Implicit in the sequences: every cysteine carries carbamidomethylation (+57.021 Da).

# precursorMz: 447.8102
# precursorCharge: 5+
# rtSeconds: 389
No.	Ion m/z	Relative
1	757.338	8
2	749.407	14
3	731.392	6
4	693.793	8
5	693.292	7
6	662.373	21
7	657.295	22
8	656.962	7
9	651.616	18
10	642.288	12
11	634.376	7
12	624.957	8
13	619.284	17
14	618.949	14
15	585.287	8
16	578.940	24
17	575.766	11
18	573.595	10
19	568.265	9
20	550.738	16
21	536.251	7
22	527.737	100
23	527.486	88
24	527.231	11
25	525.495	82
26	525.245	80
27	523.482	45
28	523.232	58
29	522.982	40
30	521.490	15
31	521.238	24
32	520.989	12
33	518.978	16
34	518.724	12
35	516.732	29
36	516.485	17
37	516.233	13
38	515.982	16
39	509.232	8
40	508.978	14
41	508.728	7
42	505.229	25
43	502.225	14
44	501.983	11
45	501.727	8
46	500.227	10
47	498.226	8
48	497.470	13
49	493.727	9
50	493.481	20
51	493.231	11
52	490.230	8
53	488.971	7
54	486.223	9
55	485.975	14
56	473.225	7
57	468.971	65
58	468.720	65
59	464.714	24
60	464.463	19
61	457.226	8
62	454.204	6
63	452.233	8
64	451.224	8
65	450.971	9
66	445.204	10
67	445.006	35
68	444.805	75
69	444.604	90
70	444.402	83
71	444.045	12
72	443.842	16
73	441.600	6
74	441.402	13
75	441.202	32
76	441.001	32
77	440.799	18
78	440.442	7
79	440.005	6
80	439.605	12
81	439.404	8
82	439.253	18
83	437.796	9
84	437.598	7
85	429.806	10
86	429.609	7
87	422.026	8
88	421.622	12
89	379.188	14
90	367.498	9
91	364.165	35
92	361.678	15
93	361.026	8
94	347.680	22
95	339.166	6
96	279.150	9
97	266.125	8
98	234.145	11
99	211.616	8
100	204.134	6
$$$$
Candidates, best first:
1. HQRYHAGERPHRCADCGK (90%)
Modifications: only the fixed ones; Elemental formula: C90H139N37O27S2; Calculated monoisotopic mass: 2234.0083 Da; Precursor mass error: +2.8 ppm; Explained intensity: 23%; Protein match: Zinc finger protein 316 (ZNF316, A6NFI3); Location: 709-726; Species: Homo sapiens; Residues the ladder does not order: H1-Q2, A6-E8, P10-H11, R12-D15, G17-K18
Labelled peaks: 204.134 [y(2)+], 364.165 [y(3)+], 550.738 [y(9)++], 367.498 [y(9)+++], 757.338 [y(13)++], 505.229 [y(13)+++], 266.125 [b(2)+], 211.616 [b(3)++], 585.287 [b(4)+], 361.678 [b(5)++], 490.230 [b(8)++], 379.188 [b(9)+++], 457.226 [b(11)+++], 568.265 [b(4)-NH3+], 444.402 [prec-NH3^5], 444.604 [prec-NH3^5 isotope], 444.805 [prec-NH3^5 2nd isotope], 445.006 [prec-NH3^5 3rd isotope]

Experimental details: Sample species: Homo sapiens. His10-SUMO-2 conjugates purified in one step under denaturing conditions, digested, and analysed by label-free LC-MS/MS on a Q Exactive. The sample: strain: U2OS; treatment: untreated; time: 0 h; extract: His10-SUMO-2 conjugate purification (denaturing). Protein digestion was performed with trypsin. The spectra were recorded with HCD fragmentation.